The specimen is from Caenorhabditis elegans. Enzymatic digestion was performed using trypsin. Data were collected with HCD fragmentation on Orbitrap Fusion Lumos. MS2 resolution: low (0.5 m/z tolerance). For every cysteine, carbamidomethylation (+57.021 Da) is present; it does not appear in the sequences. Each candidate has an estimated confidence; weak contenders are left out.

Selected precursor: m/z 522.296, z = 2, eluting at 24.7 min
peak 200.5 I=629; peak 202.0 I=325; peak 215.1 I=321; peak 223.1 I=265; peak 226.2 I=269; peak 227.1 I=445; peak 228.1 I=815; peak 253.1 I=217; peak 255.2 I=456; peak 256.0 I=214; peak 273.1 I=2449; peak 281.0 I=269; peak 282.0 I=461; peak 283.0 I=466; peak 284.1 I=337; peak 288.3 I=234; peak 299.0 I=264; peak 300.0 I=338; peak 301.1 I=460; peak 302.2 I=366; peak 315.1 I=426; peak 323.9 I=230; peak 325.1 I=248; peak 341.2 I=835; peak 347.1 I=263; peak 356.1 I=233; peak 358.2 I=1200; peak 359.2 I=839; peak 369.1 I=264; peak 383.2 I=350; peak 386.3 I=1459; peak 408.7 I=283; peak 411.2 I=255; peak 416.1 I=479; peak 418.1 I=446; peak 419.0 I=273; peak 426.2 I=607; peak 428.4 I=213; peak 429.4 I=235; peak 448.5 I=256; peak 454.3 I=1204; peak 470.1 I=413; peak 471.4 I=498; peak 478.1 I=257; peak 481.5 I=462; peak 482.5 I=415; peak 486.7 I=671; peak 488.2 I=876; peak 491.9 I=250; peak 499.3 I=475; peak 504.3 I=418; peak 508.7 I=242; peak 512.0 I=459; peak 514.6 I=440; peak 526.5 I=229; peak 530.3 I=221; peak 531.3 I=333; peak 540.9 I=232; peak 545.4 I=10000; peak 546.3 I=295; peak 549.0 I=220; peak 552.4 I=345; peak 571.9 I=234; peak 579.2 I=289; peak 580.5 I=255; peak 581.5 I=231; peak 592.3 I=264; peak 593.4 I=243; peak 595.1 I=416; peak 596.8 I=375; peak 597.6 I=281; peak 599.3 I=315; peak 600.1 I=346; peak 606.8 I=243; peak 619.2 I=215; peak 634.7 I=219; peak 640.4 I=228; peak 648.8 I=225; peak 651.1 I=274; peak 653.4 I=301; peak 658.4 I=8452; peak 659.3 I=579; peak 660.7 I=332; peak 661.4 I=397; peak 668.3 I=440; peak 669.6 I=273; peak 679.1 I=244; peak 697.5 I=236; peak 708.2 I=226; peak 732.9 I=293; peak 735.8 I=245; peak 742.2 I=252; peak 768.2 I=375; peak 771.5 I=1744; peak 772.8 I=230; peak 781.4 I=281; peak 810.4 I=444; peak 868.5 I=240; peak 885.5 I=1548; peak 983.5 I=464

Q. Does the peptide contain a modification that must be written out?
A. Modifications to report: none.

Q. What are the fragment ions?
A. 255.2 = b3-H2O, 273.1 = b3, 341.2 = y3-H2O, 358.2 = a4, 386.3 = b4, 488.2 = y4, 499.3 = b5, 545.4 = y5, 546.3 = y5 isotope, 640.4 = y6-H2O, 658.4 = y6, 659.3 = y6 isotope, 668.3 = b7-NH3, 771.5 = y7, 868.5 = y8-NH3, 885.5 = y8

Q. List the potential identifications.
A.
1) ASNLLGEAIR - firm, 99%

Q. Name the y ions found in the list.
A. y4, y5, y6, y7 and y8.

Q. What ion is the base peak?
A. Assignment for m/z 545.4: y5, i.e. the last 5 residues (GEAIR), charge 1+.